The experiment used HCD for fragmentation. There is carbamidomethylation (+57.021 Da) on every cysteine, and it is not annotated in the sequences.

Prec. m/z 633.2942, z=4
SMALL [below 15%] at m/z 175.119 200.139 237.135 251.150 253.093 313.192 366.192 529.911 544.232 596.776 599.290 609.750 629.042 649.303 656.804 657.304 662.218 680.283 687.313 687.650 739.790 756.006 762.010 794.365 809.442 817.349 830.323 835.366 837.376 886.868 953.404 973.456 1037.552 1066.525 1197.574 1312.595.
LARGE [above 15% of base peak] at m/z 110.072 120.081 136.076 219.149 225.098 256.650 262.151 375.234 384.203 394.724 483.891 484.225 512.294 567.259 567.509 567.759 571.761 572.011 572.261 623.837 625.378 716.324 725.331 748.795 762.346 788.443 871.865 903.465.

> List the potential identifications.
FVHSDGTISHHDMYDYLHLSR (prob. 99%)

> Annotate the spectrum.
175.12 [y1]; 262.15 [y2]; 375.23 [y3]; 512.29 [y4]; 256.65 [y4++]; 625.38 [y5]; 313.19 [y5++]; 788.44 [y6]; 394.72 [y6++]; 903.47 [y7]; 1066.53 [y8]; 1197.57 [y9]; 599.29 [y9++]; 1312.60 [y10]; 656.80 [y10++]; 725.33 [y11++]; 483.89 [y11+++]; 837.38 [y13++]; 687.31 [y17+++]; 716.32 [y18+++]; 762.01 [y19+++]; 571.76 [y19++++]; 384.20 [b3]; 871.87 [b15++]; 953.40 [b16++]; 366.19 [b3-H2O]; 219.15 [a2]; 629.04 [precursor-NH3++++]; 225.10 [int HS]; 237.14 [int VH]; 251.15 [int LH]; 253.09 [int HD]; 110.07 [H immonium]; 120.08 [F immonium]; 136.08 [Y immonium]; 484.23 [y11+++ 13C]; 572.01 [y19++++ 13C]; 572.26 [y19++++ 13C2]; 657.30 [y10++ 13C]; 687.65 [y17+++ 13C]; 762.35 [y19+++ 13C]